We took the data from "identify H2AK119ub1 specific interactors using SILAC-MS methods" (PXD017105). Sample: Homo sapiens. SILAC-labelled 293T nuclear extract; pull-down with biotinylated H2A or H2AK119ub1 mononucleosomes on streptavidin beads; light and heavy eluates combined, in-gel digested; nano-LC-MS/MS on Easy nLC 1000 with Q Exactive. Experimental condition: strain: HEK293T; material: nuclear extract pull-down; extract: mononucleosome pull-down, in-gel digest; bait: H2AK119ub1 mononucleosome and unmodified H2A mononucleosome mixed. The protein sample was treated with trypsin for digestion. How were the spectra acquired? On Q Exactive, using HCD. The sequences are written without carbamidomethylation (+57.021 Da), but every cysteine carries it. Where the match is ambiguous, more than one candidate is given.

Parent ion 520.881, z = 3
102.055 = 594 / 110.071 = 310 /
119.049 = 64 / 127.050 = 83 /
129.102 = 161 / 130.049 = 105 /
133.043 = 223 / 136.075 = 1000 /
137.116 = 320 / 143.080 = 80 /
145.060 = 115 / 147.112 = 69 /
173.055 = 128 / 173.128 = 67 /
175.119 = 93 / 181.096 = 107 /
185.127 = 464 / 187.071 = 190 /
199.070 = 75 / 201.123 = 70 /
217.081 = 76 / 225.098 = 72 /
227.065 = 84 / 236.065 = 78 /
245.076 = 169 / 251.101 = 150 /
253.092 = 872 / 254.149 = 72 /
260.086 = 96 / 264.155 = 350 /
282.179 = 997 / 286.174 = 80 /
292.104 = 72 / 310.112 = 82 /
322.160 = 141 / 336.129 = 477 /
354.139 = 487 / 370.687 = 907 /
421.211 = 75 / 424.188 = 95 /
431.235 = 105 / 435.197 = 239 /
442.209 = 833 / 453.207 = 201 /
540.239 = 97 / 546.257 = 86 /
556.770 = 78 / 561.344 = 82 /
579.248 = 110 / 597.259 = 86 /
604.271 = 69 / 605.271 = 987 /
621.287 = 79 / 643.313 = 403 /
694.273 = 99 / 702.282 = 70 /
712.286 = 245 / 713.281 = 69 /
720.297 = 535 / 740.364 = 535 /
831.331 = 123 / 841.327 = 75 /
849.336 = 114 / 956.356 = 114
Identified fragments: y1 185.127, y2 282.179, y3 442.209, y4 605.271, y5 720.297, y6 849.336, b2 253.092, b2++ 127.050, b3 354.139, b4 453.207, b5 540.239, b6 597.259, b7 712.286, b8 841.327, b9 956.356, y5-H2O 702.282, y6-H2O 831.331, b3-H2O 336.129, b4-H2O 435.197, b6-H2O 579.248, b7-H2O 694.273, a2 225.098, int(SG) 145.060, int(GD) 173.055, int(TV-CO) 173.128, int(TV) 201.123, int(DE-CO) 217.081, int(DE-H2O) 227.065, int(DE) 245.076, int(SGD) 260.086, immonium E 102.055, immonium H 110.071, immonium C(cam) 133.043, immonium Y 136.075
Best hit: DHTVSGDEDYCPR[Label:13C(6)15N(4)]
Confidence: 0.99
Modifications: a heavy SILAC label on R13
Intensity explained: 68%
Backbone bonds with an ion: 11 of 12
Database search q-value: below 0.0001
Precursor neutral mass: 1559.621 Da